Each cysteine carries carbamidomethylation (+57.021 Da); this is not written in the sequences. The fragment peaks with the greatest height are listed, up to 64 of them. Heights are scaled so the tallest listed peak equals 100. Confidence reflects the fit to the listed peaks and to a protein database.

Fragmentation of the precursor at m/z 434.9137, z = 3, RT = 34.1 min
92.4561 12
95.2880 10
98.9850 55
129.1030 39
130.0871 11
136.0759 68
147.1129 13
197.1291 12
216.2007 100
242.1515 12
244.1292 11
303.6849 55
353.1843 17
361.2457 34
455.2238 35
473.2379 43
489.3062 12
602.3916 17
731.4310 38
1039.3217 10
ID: DKQTVEIQLTK, high
Formula: C56H99N15O20; Calculated mass: 1301.7191 Da; Precursor error: +0.1 ppm; Intensity explained: 42%; Bonds covered: 7 of 10; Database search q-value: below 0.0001; Protein match: Trypsin-like peptidase domain-containing protein (IGS65_007600, A0AAX1K1I7); Position in protein: 385-395; Taxon: Streptococcus mutans; Observed mass: 1301.719 Da
Ion assignments:
129.1030	y1-18
130.0871	y1-17
147.1129	y1
244.1292	b2
361.2457	y3
455.2238	b4-18
473.2379	b4
489.3062	y4
602.3916	y5
731.4310	y6

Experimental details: The origin of the sample is Streptococcus mutans serotype C. Sample details: material: cytoplasmic membrane; medium: Terleckyj defined medium; genotype: wild type. Digestion protease: trypsin. Which instrument? Q Exactive HF.